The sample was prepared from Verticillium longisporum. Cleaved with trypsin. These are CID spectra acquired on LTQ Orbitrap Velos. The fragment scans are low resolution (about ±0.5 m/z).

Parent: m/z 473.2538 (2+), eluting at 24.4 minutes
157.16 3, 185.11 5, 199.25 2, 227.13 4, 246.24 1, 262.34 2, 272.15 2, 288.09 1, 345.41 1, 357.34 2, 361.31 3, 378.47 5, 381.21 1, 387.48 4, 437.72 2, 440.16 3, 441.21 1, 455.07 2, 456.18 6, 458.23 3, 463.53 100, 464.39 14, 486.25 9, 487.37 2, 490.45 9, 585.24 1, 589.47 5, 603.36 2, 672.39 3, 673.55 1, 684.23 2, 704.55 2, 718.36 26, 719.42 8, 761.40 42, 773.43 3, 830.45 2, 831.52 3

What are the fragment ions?
262.34 [y2 +SR] | 361.31 [y3 +V] | 490.45 [y4 +E] | 589.47 [y5 +V] | 704.55 [y6 +D] | 761.40 [y7 +G] | 185.11 [b2 +AL] | 456.18 [b5 +GDV]

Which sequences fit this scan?
1) ALGDVEVSR | confident